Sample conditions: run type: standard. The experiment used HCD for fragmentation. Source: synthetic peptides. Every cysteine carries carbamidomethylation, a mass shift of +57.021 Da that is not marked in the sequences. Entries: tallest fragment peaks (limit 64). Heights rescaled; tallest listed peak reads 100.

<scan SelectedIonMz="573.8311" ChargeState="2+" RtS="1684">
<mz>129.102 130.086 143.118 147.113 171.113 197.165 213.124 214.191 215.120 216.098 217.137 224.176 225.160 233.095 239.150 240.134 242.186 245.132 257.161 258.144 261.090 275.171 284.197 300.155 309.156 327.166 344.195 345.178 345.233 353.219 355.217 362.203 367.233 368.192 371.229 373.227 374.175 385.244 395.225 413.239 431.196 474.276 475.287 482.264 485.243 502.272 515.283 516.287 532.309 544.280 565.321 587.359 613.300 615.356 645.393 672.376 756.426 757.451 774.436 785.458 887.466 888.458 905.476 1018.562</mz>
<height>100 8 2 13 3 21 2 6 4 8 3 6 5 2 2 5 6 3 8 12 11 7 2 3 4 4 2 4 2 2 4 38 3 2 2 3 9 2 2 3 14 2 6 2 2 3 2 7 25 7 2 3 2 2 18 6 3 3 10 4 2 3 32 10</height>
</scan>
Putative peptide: KIMEIGISQK
Probability: 99%
Modified residues: none
Formula: C50H91N13O15S
Precursor error: -0.2 ppm
Matched intensity: 85%
Matched peaks: y1-H2O (129.102) | y1-NH3 (130.086) | int IG-CO (143.118) | y1 (147.113) | int IG (171.113) | a2 (214.191) | int SQ (216.098) | int IM-CO (217.137) | b2-H2O (224.176) | b2-NH3 (225.160) | int ME-CO (233.095) | b2 (242.186) | int IM (245.132) | y2-H2O (257.161) | y2-NH3 (258.144) | int ME (261.090) | y2 (275.171) | int IGI (284.197) | int EIG (300.155) | y3-H2O (344.195) | y3-NH3 (345.178) | a3 (345.233) | b3-H2O (355.217) | y3 (362.203) | int IGIS (371.229) | b3 (373.227) | int IME (374.175) | int EIGI (413.239) | int MEIG (431.196) | a4 (474.276) | y4 (475.287) | b4-NH3 (485.243) | b4 (502.272) | y5-NH3 (515.283) | y5 (532.309) | prec-NH3++ (565.321) | a5 (587.359) | b5 (615.356) | y6 (645.393) | b6 (672.376) | y7-H2O (756.426) | y7 (774.436) | b7 (785.458) | y8-H2O (887.466) | y8-NH3 (888.458) | y8 (905.476) | y9 (1018.562)